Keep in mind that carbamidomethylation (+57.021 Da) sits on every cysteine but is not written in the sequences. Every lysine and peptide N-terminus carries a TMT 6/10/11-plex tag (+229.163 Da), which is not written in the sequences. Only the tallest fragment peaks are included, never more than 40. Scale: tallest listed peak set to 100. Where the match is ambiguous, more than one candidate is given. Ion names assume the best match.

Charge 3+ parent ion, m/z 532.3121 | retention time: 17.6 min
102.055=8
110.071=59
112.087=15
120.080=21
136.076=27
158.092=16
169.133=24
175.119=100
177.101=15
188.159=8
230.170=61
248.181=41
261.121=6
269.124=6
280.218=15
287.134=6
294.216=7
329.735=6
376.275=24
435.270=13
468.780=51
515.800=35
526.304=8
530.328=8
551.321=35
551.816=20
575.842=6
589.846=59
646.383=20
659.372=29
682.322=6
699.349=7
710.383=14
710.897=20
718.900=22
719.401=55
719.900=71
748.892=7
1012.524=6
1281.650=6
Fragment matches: 102.055 (imm. E); 112.087 (imm. R-NH3); 136.076 (imm. Y); 158.092 (y1-NH3); 175.119 (y1); 230.170 (intact tag); 287.134 (y2-NH3); 294.216 (b1^2+); 329.735 (b2^2+); 468.780 (b4^2+); 526.304 (parent-H2O^3+); 530.328 (y4); 589.846 (b6^2+); 646.383 (b7^2+); 659.372 (y5)
First choice: KAYDELIER
Est. probability: 99%
Mods: only the fixed ones; Chemical formula: C66[13C]8H121N15[15N]2O21; Precursor error: +0.8 ppm; Explained intensity: 44%; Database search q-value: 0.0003; Residues the ladder does not order: Y3-D4

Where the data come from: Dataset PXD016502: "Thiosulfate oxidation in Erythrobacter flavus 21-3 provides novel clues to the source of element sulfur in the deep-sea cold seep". The analysed material came from Qipengyuania flava. The sample: strain: 21-3; genome: CP032228; material: cells; genotype: wild type; medium: 2216E marine broth in artificial seawater. Proteolysis: trypsin. Mass spectrometer: Q Exactive Plus. Fragmentation method: HCD.